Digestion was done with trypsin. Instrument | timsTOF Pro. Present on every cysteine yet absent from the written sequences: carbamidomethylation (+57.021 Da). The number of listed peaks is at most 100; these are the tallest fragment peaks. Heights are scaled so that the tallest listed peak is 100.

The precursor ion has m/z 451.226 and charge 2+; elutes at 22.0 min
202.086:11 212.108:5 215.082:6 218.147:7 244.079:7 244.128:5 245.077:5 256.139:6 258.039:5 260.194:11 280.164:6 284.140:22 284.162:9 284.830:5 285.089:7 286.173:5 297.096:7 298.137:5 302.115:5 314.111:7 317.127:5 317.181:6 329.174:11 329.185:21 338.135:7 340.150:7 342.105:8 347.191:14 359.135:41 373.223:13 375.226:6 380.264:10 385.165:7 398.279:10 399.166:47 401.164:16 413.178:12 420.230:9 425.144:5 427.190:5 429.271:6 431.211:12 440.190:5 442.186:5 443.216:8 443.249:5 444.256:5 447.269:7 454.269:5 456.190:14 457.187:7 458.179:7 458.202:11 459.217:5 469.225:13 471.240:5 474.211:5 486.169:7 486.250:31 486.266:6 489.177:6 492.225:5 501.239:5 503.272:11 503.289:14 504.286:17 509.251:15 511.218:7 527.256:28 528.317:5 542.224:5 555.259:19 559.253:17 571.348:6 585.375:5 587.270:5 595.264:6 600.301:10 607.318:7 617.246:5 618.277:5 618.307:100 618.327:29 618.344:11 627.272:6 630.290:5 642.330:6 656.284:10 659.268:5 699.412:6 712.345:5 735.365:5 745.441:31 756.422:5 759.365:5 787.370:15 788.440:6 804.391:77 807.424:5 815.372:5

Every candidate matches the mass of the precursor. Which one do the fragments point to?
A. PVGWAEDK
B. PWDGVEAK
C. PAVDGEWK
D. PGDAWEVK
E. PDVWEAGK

Option: B; peptide: PWDGVEAK.

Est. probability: 99%
Fragment matches: y2 = 218.147 | b2 = 284.140 | y3-H2O = 329.185 | y3 = 347.191 | internal-WDG = 359.135 | b3 = 399.166 | b4 = 456.190 | internal-WDGV = 458.202 | y5-NH3 = 486.250 | y5 = 503.289 | b5 = 555.259 | y6-H2O = 600.301 | y6 = 618.307 | y7-NH3 = 787.370 | y7 = 804.391